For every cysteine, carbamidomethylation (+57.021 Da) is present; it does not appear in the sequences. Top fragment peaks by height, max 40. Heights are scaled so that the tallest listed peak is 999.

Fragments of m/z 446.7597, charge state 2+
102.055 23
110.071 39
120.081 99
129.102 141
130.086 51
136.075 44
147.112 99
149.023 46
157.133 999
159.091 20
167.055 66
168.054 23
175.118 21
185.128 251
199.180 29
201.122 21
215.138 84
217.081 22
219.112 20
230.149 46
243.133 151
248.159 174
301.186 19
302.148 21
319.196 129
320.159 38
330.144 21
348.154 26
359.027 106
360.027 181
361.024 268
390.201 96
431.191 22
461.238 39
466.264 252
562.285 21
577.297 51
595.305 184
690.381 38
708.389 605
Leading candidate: AILEFATK
Estimated probability: 99%
Modifications: none | Molecular formula: C42H69N9O12 | Calculated mass: 891.5066 Da | Precursor mass error: -1.9 ppm | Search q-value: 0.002 | Protein: Uncharacterized protein LOC116293739 (LOC116293739, A0A6P8HWM3) | Position in protein: 152-159 | Observed mass: 891.505 Da
Fragment matches:
147.11  y1
248.16  y2
319.20  y3
466.26  y4
595.31  y5
708.39  y6
185.13  b2
129.10  y1-H2O
130.09  y1-NH3
230.15  y2-H2O
301.19  y3-H2O
577.30  y5-H2O
690.38  y6-H2O
157.13  a2
215.14  int. LE-CO
219.11  int. FA
243.13  int. LE
302.15  int. FAT-H2O
320.16  int. FAT
330.14  int. EFA-H2O
348.15  int. EFA
390.20  int. LEF
461.24  int. LEFA
102.06  imm(E)
120.08  imm(F)

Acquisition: Origin (species): Actinia fragacea. Conditions of this sample: extract: SDT buffer protein extract, trypsin digest. The protein sample was treated with trypsin for digestion. Fragmentation was carried out by HCD, with Q Exactive HF as the instrument.